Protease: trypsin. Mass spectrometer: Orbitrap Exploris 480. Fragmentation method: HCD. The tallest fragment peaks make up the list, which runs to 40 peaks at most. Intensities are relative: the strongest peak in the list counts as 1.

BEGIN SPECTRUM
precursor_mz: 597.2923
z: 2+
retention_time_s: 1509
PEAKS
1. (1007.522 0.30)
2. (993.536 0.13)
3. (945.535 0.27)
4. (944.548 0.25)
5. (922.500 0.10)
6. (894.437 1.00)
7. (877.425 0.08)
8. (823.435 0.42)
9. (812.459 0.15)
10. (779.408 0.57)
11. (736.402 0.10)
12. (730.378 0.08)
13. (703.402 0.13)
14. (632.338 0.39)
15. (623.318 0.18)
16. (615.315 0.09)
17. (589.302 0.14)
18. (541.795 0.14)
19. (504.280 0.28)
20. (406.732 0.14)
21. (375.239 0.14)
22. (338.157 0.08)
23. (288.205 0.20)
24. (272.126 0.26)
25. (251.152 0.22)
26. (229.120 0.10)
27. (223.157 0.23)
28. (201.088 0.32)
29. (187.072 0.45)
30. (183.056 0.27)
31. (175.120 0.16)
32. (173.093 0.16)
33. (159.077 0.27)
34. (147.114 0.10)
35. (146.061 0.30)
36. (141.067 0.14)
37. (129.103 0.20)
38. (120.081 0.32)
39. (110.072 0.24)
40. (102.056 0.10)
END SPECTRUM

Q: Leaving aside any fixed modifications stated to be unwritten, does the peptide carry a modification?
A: None to report.

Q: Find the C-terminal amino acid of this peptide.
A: Arginine, i.e. R.

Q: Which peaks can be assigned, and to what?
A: {"E immonium": 102.056, "F immonium": 120.081, "a2": 159.077, "y1": 175.120, "b2": 187.072, "ID internal": 229.120, "y2": 288.205, "y3": 375.239, "y4": 504.280, "y5-NH3": 615.315, "y5": 632.338, "y6": 779.408, "y7": 894.437, "y8": 1007.522}

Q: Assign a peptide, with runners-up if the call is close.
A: {"GEIDFQESLR": "probable, 90%"}

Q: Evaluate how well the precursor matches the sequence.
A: Since the calculated m/z is 597.2935, the error works out to -2.0 ppm.